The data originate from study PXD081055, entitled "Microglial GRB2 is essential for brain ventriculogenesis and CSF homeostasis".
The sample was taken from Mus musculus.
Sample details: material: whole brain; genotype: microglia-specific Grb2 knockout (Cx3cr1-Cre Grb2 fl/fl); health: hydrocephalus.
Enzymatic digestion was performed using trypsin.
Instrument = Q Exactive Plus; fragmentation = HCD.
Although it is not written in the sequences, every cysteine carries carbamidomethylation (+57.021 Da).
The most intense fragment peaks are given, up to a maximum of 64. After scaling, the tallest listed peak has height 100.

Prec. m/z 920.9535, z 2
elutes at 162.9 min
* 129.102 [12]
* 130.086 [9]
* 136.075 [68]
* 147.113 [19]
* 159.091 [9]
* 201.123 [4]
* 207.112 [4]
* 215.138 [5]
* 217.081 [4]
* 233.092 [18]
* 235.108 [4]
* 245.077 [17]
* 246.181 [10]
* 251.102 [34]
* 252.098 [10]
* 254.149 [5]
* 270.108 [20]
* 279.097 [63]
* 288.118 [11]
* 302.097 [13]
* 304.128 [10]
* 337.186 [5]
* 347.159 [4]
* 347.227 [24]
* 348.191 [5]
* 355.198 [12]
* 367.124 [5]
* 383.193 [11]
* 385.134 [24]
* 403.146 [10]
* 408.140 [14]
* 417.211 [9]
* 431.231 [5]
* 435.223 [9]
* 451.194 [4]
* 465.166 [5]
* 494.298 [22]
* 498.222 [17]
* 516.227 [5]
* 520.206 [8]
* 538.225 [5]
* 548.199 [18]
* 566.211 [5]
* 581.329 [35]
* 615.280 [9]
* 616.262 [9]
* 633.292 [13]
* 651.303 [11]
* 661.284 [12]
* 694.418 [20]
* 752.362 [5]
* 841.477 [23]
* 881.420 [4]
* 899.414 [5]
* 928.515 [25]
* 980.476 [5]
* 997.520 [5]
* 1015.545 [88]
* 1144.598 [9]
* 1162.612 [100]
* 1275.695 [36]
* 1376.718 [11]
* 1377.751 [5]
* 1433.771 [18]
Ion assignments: y1 +K (147.113); y2 +V (246.181); y3 +T (347.227); y4 +F (494.298); y5 +S (581.329); y6 +L (694.418); y7 +F (841.477); y8 +S (928.515); y9 +S (1015.545); y10 +F (1162.612); y11 +L (1275.695); y13 +GT (1433.771); b2 +YD (279.097); b3 +E (408.140); b4 +G (465.166); b5 +T (566.211); y1-H2O (129.102); y1-NH3 (130.086); y10-H2O (1144.598); b5-H2O (548.199); b6-H2O (661.284); a2 (251.102); internal-LS (201.123); internal-FS-CO (207.112); internal-TL (215.138); internal-DE-CO (217.081); internal-FS (235.108); internal-DE (245.077); internal-EGT-H2O (270.108); internal-EGT (288.118); internal-DEG (302.097); internal-LFS (348.191); internal-DEGT (403.146); internal-LFSS (435.223); imm. Y (136.075)
Top hit: YDEGTLFSSFLSFTVK
Est. probability: 99%
Modified residues: none | Molecular formula: C87H125N17O27 | Error: -0.3 ppm | Share of listed intensity explained: 76% | Species: Mus musculus | Precursor neutral mass: 1839.892 Da | Order taken from the database: Y1-D2